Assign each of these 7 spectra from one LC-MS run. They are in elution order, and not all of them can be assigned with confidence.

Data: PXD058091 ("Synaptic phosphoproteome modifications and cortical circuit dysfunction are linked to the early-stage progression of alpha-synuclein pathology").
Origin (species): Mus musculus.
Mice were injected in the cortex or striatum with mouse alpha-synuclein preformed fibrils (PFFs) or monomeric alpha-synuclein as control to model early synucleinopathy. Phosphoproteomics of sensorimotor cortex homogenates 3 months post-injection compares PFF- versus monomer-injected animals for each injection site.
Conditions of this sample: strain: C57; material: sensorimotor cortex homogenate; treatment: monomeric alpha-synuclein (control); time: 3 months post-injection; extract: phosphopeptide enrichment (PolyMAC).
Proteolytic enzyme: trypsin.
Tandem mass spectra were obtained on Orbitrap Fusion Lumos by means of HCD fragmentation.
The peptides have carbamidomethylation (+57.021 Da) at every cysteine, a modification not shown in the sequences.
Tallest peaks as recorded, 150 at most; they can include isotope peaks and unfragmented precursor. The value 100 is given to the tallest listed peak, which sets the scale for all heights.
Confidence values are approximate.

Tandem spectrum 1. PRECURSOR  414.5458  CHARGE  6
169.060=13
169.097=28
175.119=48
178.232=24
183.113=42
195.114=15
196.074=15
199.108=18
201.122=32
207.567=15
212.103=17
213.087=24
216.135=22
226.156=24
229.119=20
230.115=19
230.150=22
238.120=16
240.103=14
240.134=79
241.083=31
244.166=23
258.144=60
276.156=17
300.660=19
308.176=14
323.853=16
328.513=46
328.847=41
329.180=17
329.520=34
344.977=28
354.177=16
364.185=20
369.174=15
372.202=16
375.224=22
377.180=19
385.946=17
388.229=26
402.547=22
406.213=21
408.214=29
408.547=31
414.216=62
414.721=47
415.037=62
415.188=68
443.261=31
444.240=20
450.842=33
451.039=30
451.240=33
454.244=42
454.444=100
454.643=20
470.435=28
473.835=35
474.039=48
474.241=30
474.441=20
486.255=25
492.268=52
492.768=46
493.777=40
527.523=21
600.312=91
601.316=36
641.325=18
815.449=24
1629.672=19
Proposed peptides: unassigned

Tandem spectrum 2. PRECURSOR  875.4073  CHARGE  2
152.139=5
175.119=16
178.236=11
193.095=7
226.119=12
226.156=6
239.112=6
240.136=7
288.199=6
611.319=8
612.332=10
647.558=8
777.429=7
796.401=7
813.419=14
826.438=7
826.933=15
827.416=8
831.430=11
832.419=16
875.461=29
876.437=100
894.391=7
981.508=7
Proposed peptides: unidentified

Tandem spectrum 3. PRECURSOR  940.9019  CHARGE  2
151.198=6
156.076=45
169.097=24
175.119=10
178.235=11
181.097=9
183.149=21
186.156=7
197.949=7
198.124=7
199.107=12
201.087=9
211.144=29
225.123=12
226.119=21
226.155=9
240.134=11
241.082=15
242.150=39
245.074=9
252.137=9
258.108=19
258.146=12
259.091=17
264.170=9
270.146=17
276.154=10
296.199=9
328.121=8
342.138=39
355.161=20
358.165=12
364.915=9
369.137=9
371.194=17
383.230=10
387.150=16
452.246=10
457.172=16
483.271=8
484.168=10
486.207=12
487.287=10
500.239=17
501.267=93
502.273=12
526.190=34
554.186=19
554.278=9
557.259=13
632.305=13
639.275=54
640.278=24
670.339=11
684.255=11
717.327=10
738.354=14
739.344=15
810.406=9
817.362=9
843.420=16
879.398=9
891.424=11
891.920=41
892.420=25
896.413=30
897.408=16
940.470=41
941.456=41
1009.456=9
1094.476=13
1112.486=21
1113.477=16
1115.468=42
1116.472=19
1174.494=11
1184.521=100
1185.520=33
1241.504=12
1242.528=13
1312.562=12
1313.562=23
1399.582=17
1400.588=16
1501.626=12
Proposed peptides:
#1 LQEEVPS[Phospho]EEQMPQEK, 90%
Mods: phosphorylation on S7; Calculated monoisotopic mass: 1879.7911 Da; Mass error: -1.0 ppm; Residues whose order the peaks leave open: L1-Q2, V5-Q10, P12-Q13, E14-K15
Peak identities: {"276.154": "y2", "501.267": "y4", "632.305": "y5", "242.150": "b2", "371.194": "b3", "500.239": "b4", "258.146": "y2-H2O", "1184.521": "y10-H3PO4", "225.123": "b2-NH3", "891.920": "prec-H3PO4++", "355.161": "int(PQE)", "369.137": "int(QEE-H2O)", "387.150": "int(QEE)", "502.273": "y4 isotope", "892.420": "prec-H3PO4++ isotope", "1185.520": "y10-H3PO4 isotope"}

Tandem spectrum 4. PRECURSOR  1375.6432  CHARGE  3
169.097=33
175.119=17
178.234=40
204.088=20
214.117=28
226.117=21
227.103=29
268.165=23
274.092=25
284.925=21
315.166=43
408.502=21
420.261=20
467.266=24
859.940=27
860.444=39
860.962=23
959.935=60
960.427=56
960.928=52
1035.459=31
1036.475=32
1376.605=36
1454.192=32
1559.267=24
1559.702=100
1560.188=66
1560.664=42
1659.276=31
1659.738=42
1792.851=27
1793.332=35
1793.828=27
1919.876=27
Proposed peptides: no peptide assigned

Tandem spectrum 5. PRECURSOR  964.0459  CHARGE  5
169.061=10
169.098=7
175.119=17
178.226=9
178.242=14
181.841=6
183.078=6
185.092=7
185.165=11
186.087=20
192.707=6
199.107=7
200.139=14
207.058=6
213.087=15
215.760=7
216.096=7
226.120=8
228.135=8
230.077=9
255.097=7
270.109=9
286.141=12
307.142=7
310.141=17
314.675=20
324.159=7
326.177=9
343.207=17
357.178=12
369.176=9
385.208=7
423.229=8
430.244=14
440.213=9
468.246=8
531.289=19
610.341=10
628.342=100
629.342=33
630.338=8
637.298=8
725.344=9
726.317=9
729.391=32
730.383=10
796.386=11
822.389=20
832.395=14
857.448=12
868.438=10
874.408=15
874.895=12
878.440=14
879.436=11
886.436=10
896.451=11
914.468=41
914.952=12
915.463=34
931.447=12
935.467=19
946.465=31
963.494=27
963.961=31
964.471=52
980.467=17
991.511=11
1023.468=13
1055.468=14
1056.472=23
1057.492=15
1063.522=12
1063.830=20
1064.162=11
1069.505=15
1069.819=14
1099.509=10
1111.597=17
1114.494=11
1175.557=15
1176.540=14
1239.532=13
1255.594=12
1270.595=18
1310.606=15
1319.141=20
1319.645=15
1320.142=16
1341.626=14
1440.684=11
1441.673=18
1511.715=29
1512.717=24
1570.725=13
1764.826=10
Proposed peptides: no reliable match

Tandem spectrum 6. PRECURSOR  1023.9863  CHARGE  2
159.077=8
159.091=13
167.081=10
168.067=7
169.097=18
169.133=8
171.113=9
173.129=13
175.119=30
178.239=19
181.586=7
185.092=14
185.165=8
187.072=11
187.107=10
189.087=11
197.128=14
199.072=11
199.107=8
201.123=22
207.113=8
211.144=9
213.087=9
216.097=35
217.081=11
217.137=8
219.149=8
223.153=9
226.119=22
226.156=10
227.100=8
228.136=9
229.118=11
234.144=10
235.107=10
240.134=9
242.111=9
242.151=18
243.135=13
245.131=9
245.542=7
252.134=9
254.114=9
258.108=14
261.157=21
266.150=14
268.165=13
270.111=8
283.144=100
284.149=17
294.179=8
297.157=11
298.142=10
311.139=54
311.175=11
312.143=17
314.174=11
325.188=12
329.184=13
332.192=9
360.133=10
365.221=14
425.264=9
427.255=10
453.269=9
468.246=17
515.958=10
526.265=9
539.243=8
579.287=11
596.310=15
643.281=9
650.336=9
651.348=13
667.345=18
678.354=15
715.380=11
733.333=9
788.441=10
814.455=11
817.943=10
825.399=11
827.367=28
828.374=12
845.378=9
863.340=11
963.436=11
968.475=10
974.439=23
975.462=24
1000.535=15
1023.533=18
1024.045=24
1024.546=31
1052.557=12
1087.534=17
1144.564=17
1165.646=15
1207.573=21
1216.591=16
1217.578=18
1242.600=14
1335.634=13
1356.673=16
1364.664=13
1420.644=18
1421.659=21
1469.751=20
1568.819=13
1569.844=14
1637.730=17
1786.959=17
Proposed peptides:
#1 SAGLT[Phospho]KHQMQAYEIPHR, 25%
#2 S[Phospho]AGLTKHQMQAYEIPHR, 5%
#3 none of these, 70%
Peak identities for the leading candidate: {"175.119": "y1", "651.348": "y5", "1144.564": "y9", "159.077": "b2", "216.097": "b3", "329.184": "b4", "311.175": "b4-H2O"}

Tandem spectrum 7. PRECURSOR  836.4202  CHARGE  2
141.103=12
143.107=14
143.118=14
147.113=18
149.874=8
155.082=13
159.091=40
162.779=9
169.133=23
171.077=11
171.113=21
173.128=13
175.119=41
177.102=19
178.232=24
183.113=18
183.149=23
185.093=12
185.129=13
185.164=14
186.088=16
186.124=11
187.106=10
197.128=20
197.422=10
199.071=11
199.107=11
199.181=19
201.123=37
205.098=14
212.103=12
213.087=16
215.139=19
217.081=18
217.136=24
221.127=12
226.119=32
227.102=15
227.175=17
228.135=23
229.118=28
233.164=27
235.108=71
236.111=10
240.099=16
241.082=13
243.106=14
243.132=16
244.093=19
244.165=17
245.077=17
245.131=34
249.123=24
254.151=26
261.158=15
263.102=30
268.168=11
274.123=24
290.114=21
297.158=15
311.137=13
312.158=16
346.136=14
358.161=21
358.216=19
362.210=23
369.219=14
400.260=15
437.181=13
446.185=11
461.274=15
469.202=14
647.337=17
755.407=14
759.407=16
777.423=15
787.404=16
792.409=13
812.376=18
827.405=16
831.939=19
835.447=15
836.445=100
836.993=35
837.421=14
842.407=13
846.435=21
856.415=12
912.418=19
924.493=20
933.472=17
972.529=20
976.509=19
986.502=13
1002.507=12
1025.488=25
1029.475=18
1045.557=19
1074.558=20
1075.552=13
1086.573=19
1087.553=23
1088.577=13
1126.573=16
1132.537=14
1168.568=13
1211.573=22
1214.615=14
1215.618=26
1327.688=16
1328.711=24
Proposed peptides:
#1 LLSFADLFSCEELK, 30%
#2 none of these, 70%
Peak identities: {"147.113": "y1", "912.418": "y7", "1025.488": "y8", "1211.573": "y10", "227.175": "b2", "461.274": "b4", "647.337": "b6", "976.509": "b9-H2O", "199.181": "a2", "827.405": "prec-H2O++"}